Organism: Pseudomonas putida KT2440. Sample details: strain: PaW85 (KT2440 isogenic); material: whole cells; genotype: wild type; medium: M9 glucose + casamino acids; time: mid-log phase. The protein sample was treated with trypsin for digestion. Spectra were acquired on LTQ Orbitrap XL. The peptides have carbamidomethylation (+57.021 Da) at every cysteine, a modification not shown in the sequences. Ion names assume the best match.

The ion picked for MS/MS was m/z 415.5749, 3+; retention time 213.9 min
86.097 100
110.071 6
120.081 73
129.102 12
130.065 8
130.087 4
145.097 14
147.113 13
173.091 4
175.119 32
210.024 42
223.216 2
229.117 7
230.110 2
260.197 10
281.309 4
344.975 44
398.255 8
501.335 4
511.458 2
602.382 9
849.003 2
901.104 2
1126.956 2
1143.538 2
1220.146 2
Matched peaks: y1 +K 147.113 | y2 +L 260.197 | y4 +QI 501.335 | y5 +T 602.382 | b2 +TA 173.091 | y1-H2O 129.102 | y1-NH3 130.087 | a2 145.097 | immonium L/I 86.097
Rank 1: TALDELTQILK
How sure: 99%
Theoretical neutral mass: 1243.7024 Da
Precursor error: +0.4 ppm
Explained intensity: 42%
Residues the ladder does not order: T1-A2, L3-L6, Q8-I9